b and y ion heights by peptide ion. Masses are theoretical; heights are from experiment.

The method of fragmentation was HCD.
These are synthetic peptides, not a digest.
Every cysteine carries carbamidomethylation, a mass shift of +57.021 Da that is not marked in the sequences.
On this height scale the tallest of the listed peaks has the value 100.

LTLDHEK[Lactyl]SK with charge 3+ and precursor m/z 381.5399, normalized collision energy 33
147.113 (62) = y1
215.139 (46) = b2
234.145 (44) = y2
350.685 (100) = y5(2+)
408.198 (55) = y6(2+)
434.261 (73) = y3
464.740 (19) = y7(2+)
515.264 (22) = y8(2+)
563.304 (69) = y4
700.362 (63) = y5
815.389 (68) = y6
928.473 (5) = y7

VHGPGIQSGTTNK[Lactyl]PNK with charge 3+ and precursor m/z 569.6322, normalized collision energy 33
131.081 (2) = y2(2+)
147.113 (10) = y1
237.135 (50) = b2
261.156 (11) = y2
279.666 (1) = y4(2+)
281.161 (7) = b6(2+)
294.156 (15) = b3
336.687 (2) = y5(2+)
345.190 (4) = b7(2+)
358.208 (100) = y3
387.211 (4) = y6(2+)
388.706 (3) = b8(2+)
417.217 (2) = b9(2+)
437.735 (1) = y7(2+)
448.230 (56) = b5
467.741 (1) = b10(2+)
509.762 (2) = y9(2+)
518.265 (1) = b11(2+)
558.325 (24) = y4
561.314 (95) = b6
575.286 (1) = b12(2+)
630.333 (1) = y11(2+)
672.367 (33) = y5
675.344 (2) = b13(2+)
689.373 (23) = b7
735.881 (1) = y14(2+)
773.415 (46) = y6
776.405 (4) = b8
833.426 (8) = b9
874.463 (22) = y7
931.484 (32) = y8
934.474 (3) = b10
1018.516 (63) = y9
1035.522 (1) = b11
1146.575 (2) = y10
1149.565 (5) = b12

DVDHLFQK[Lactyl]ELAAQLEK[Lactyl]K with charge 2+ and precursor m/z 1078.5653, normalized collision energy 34
147.113 (18) = y1
215.103 (6) = b2
347.229 (88) = y2
467.188 (100) = b4
476.271 (22) = y3
528.261 (9) = b8(2+)
580.273 (68) = b5
589.356 (25) = y4
592.783 (7) = b9(2+)
649.325 (11) = b10(2+)
684.843 (7) = b11(2+)
717.414 (9) = y5
727.341 (33) = b6
788.451 (29) = y6
855.400 (37) = b7
859.488 (28) = y7
914.004 (14) = y14(2+)
972.572 (19) = y8
1055.516 (30) = b8
1101.615 (21) = y9
1184.558 (43) = b9
1297.642 (26) = b10
1301.731 (20) = y10
1368.679 (30) = b11
1429.790 (16) = y11
1439.717 (22) = b12
1576.858 (26) = y12
1689.942 (7) = y13